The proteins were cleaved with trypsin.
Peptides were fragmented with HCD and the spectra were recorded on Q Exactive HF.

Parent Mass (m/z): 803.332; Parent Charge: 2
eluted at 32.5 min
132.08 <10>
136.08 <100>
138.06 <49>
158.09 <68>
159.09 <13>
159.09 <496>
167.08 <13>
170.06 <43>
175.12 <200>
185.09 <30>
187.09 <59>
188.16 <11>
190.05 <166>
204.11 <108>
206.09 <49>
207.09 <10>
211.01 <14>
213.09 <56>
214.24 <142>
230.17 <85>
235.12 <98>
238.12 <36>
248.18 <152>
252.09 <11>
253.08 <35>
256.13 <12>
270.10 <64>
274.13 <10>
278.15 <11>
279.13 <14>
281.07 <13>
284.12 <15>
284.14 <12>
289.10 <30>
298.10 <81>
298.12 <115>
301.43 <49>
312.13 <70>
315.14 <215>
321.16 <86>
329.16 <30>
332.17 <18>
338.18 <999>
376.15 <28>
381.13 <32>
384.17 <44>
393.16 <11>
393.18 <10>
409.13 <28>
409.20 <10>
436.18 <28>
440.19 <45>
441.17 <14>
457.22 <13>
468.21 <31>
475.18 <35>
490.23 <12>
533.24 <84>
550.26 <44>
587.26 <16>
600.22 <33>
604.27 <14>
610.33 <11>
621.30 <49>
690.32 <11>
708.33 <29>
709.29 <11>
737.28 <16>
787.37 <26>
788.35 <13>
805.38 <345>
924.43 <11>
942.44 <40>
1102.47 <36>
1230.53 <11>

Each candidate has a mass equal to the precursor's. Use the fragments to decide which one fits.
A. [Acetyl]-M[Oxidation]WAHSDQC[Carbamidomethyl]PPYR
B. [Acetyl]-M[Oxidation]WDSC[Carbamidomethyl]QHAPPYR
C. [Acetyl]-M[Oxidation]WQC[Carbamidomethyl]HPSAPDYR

[Acetyl]-M[Oxidation]WQC[Carbamidomethyl]HPSAPDYR, option C. Count of matched b and y ions: 5 for A, 4 for B and 10 for C.

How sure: 99%
Annotated peaks: 175.12 y1 +R, 338.18 y2 +Y, 550.26 y4 +PD, 621.30 y5 +A, 708.33 y6 +S, 805.38 y7 +P, 942.44 y8 +H, 1102.47 y9 +C[Carbamidomethyl], 1230.53 y10 +Q, 190.05 b1 +[Acetyl]-M[Oxidation], 158.09 y1-NH3, 321.16 y2-NH3, 436.18 y3-NH3, 533.24 y4-NH3, 604.27 y5-NH3, 690.32 y6-H2O, 787.37 y7-H2O, 788.35 y7-NH3, 924.43 y8-H2O, 312.13 b2-CH4SO, 440.19 b3-CH4SO, 600.22 b4-CH4SO, 737.28 b5-CH4SO, 167.08 PS-H2O internal, 185.09 PS internal, 213.09 PD internal, 235.12 HP internal, 238.12 PSA-H2O internal, 256.13 PSA internal, 270.10 C[Carbamidomethyl]H-CO internal, 284.12 APD internal, 289.10 QC[Carbamidomethyl] internal, 298.10 C[Carbamidomethyl]H internal, 315.14 WQ internal, 376.15 PDY internal, 468.21 PSAPD internal, 475.18 WQC[Carbamidomethyl] internal, 136.08 imm(Y), 159.09 imm(W)